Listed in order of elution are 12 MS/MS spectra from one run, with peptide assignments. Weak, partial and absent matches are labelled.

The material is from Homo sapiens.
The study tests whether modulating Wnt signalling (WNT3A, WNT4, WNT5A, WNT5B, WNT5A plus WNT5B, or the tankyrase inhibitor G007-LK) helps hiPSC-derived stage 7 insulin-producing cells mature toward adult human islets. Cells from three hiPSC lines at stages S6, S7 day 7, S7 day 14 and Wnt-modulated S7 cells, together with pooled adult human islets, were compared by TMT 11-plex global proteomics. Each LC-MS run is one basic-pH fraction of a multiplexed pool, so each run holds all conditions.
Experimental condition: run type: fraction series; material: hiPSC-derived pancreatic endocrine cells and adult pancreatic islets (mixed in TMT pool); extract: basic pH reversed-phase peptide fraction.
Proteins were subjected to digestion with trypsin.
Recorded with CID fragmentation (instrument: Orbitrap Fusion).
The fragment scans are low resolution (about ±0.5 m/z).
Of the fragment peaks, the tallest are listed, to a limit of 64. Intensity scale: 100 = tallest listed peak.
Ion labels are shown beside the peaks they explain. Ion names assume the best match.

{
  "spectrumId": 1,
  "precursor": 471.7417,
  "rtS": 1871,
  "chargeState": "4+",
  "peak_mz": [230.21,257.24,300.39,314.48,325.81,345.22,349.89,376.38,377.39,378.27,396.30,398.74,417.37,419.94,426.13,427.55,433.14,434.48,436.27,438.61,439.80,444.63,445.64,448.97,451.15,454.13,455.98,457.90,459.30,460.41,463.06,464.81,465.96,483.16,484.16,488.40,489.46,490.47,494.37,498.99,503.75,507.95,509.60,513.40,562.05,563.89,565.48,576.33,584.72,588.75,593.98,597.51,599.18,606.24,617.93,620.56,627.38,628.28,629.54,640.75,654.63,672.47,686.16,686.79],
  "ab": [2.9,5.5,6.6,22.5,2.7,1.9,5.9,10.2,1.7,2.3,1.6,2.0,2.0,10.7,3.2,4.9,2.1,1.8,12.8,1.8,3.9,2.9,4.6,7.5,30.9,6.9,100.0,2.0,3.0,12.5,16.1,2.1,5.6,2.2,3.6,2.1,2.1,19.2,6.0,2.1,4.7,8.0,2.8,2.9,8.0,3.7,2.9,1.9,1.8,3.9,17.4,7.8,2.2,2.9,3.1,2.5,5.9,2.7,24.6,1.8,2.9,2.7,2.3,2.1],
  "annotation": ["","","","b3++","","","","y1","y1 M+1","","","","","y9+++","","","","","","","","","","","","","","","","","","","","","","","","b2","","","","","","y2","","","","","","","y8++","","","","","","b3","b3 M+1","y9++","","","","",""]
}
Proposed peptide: (tmt)-IFHAGDC(cam)GM(ox)HHK(tmt) (99%)
Elemental formula: C76[13C]8H128N22[15N]2O21S2; Error: +2.1 ppm; Species: Homo sapiens; Precursor neutral mass: 1882.938 Da

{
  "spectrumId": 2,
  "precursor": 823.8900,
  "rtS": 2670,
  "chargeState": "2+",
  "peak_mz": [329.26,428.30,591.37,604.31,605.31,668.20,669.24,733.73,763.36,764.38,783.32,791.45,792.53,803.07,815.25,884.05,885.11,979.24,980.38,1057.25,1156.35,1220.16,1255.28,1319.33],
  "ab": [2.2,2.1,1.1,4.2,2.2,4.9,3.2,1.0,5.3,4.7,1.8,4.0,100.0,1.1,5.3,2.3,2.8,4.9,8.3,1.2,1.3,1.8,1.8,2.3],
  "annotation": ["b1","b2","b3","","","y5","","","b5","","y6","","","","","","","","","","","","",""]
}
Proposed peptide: (tmt)-VVYGDTDSVM(ox)C(cam)R (90%)
Elemental formula: C65[13C]4H112N17[15N]O24S2; Error: +0.7 ppm; Species: Homo sapiens; Precursor neutral mass: 1645.765 Da

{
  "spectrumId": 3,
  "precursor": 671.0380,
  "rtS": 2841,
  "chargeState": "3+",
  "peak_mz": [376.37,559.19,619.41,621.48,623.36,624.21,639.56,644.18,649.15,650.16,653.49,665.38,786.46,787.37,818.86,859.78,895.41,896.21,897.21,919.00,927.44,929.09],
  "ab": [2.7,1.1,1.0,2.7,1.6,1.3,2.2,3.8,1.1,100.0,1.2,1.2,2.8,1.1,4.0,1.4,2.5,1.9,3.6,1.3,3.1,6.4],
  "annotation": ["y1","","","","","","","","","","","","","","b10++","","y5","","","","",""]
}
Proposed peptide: (tmt)-SAEELK(tmt)EM(ox)QDK(tmt) (90%)
Elemental formula: C77[13C]12H150N17[15N]3O29S; Error: +0.5 ppm; Species: Homo sapiens; Precursor neutral mass: 2010.092 Da

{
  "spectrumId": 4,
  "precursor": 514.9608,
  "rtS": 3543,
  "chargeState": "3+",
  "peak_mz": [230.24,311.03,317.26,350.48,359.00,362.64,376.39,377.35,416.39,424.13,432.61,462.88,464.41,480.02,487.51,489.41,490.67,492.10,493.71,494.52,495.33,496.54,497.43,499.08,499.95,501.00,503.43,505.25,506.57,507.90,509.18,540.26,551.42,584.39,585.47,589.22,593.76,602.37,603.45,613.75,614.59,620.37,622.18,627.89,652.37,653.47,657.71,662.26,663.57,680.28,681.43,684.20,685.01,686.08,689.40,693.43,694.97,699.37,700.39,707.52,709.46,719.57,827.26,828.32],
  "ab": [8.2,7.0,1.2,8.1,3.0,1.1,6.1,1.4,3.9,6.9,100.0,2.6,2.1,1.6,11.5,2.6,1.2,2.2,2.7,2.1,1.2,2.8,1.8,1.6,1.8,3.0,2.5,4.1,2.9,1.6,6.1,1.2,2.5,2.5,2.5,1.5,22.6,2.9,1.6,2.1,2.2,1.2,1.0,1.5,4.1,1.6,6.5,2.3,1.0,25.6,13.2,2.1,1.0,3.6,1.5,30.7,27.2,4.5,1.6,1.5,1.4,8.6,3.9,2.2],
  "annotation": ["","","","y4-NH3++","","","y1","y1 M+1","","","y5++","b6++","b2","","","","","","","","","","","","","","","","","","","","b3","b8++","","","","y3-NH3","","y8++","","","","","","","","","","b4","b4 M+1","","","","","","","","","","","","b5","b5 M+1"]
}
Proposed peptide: (tmt)-SFSEFPSRK(tmt) (99%)
Elemental formula: C65[13C]8H113N15[15N]2O19; Error: -0.1 ppm; Species: Homo sapiens; Precursor neutral mass: 1541.861 Da

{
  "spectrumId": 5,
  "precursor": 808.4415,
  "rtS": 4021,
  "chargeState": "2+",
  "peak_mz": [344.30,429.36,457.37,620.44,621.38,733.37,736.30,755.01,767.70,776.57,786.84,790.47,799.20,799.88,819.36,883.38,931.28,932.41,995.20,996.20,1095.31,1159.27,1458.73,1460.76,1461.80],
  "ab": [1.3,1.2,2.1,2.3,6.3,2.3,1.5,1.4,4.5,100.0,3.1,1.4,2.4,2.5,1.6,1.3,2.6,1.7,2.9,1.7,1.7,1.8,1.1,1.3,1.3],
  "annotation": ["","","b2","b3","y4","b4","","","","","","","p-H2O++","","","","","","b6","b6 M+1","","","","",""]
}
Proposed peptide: (tmt)-NIYLM(ox)DTSGK(tmt) (90%)
Elemental formula: C65[13C]8H120N14[15N]2O22S; Error: -0.5 ppm; Species: Homo sapiens; Precursor neutral mass: 1614.868 Da

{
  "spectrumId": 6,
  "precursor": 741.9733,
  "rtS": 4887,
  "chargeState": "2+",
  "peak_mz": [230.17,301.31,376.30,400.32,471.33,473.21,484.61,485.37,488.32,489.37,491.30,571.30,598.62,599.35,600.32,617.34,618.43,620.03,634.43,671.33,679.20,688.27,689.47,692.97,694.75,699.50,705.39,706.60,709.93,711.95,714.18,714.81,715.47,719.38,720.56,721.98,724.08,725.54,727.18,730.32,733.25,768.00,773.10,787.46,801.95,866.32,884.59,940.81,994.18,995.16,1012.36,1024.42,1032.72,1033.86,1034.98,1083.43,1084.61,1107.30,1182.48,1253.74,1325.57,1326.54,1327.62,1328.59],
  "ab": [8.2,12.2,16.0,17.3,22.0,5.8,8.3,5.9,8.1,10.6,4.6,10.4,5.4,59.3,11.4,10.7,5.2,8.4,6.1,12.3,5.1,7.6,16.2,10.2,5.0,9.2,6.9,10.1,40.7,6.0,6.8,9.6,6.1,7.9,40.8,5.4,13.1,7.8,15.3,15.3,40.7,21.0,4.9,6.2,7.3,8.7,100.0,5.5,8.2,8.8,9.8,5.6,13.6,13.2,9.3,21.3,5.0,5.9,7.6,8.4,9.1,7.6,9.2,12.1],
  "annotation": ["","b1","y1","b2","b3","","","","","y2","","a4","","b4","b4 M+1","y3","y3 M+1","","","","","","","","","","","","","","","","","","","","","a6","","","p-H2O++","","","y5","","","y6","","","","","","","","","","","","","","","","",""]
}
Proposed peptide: (tmt)-AVAQPGLQLK(tmt) (99%)
Elemental formula: C62[13C]8H121N15[15N]2O17; Error: -1.0 ppm; Species: Homo sapiens; Precursor neutral mass: 1481.932 Da

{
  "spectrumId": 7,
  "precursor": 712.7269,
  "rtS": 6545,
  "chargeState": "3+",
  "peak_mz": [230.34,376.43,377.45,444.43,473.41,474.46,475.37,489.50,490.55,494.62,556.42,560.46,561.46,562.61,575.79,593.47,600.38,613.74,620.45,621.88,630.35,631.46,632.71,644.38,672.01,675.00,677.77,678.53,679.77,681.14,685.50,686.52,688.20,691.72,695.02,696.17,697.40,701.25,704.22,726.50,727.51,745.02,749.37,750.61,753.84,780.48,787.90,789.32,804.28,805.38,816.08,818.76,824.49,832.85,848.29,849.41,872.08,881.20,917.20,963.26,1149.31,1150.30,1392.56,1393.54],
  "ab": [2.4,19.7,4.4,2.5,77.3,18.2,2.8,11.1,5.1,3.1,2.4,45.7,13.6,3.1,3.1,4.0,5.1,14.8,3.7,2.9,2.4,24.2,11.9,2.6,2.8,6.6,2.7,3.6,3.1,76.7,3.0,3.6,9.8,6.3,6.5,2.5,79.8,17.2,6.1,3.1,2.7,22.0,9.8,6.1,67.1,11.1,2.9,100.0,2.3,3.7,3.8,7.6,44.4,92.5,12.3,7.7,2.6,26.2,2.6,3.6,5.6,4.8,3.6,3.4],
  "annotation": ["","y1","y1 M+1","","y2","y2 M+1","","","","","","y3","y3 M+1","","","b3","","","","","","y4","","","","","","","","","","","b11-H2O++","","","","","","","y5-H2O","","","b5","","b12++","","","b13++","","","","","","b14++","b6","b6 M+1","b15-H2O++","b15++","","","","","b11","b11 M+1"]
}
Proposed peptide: (tmt)-TYVGVVDGENELASPK(tmt) (99%)
Elemental formula: C89[13C]8H156N20[15N]2O31; Error: +3.4 ppm; Species: Homo sapiens; Precursor neutral mass: 2135.159 Da

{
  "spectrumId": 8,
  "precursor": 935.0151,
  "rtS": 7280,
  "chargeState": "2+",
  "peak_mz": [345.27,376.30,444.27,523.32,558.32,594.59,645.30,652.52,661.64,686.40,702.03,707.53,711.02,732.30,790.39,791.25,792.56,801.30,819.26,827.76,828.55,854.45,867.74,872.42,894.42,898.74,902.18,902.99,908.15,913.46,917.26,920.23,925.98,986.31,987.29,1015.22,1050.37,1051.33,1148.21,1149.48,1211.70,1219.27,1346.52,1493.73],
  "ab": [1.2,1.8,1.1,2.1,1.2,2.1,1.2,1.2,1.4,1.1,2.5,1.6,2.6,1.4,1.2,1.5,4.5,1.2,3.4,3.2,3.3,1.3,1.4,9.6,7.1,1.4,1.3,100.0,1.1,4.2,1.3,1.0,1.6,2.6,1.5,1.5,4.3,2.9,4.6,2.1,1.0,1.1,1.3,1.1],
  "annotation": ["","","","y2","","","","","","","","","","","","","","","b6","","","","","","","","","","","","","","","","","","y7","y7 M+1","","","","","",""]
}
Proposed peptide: (tmt)-DVNSSSPVM(ox)LAFK(tmt) (90%)
Elemental formula: C77[13C]8H139N17[15N]2O25S; Error: +2.0 ppm; Species: Homo sapiens; Precursor neutral mass: 1868.016 Da

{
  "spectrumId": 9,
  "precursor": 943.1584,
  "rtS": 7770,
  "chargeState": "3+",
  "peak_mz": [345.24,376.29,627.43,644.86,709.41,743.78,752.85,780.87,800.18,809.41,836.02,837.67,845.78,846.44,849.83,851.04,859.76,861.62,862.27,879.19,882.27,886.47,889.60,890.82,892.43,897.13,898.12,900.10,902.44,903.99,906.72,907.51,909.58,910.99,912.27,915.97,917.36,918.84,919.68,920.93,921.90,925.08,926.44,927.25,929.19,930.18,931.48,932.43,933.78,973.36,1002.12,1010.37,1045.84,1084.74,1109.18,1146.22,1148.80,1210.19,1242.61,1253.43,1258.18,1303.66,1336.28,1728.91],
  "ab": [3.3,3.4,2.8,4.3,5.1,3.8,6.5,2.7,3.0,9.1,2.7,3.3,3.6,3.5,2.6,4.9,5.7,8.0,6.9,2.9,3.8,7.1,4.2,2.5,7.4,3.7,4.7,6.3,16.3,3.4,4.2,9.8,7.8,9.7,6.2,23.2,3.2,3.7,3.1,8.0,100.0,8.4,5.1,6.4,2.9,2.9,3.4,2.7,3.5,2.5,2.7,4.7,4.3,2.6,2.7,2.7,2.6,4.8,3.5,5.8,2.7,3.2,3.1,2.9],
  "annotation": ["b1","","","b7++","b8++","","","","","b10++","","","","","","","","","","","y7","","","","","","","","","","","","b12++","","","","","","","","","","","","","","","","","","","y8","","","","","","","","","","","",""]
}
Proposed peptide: (tmt)-DSLEK(tmt)QEESITVQTM(ox)MNTLR (45%); (tmt)-DSLEK(tmt)QEESITVQTMM(ox)NTLR (45%)
Localization is not certain.
Species: Homo sapiens; Precursor neutral mass: 2826.453 Da

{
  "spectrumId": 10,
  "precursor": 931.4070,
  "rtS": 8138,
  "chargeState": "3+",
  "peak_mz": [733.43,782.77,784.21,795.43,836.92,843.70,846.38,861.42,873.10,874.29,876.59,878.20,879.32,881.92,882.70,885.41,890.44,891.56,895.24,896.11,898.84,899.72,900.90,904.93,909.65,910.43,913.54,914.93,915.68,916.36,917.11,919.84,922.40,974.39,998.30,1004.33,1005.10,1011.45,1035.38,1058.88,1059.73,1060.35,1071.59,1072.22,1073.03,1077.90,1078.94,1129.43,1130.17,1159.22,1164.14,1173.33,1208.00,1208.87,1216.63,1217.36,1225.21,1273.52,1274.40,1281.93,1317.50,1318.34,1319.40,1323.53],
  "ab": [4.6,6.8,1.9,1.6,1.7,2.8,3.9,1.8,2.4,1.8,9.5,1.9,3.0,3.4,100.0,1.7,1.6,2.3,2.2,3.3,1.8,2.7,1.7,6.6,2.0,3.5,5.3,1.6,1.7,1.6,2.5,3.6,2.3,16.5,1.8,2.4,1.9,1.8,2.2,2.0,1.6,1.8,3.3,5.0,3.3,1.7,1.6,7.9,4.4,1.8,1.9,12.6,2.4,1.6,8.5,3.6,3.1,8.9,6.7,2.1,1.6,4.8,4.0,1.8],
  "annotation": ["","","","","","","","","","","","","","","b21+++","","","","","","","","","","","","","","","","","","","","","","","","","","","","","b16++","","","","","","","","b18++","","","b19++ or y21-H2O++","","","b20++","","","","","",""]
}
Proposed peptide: (tmt)-LPGM(ox)EYVDGDFQC(cam)HTFDSSNVE (98%)
Elemental formula: C117[13C]4H175N28[15N]O43S2; Error: +1.7 ppm; Species: Homo sapiens; Precursor neutral mass: 2791.199 Da

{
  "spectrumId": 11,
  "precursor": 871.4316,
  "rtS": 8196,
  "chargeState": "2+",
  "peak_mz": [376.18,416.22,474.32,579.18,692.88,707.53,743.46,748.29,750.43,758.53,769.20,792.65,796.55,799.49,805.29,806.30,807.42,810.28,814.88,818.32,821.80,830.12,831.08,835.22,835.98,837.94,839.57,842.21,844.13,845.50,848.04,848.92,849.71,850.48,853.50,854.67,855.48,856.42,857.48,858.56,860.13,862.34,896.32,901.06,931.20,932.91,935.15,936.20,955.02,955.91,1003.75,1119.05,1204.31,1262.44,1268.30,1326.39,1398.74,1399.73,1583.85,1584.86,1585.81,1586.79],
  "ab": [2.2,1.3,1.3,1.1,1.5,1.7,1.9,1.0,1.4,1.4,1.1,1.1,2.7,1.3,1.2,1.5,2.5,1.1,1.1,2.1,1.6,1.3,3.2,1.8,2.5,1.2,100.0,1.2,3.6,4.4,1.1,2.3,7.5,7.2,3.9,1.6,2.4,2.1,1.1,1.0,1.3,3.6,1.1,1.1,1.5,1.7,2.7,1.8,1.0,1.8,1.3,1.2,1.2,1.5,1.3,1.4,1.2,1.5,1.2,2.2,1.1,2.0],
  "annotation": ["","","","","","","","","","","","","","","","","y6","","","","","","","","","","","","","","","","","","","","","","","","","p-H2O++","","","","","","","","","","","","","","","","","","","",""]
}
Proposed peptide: (tmt)-WYQVEGM(ox)EWLR (90%)
Elemental formula: C78[13C]4H117N18[15N]O21S; Error: -0.6 ppm; Species: Homo sapiens; Precursor neutral mass: 1740.849 Da

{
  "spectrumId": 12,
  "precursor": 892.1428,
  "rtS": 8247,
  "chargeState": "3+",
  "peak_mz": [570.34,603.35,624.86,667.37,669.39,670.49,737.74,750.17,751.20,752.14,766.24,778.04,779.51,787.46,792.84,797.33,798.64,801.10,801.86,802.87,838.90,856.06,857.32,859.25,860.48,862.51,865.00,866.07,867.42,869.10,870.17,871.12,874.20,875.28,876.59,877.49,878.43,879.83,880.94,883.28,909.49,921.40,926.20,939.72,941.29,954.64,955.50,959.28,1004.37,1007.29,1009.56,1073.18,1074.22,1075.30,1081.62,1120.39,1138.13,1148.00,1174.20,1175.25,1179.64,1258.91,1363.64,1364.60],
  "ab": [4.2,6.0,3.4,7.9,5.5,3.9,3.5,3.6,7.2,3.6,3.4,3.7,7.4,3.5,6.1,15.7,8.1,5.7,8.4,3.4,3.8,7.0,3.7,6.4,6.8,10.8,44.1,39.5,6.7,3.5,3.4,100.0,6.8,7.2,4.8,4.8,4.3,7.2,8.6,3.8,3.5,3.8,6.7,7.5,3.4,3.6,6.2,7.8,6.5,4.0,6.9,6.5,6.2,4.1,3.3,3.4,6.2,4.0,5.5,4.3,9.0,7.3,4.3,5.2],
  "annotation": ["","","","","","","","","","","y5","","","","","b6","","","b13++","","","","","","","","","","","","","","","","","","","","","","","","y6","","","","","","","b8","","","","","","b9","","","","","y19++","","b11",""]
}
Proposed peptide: (tmt)-SPVGVQPILNEHTFC(cam)VGM(ox)SK(tmt) (99%)
Elemental formula: C112[13C]8H194N28[15N]2O34S2; Error: +1.5 ppm; Species: Homo sapiens; Precursor neutral mass: 2673.407 Da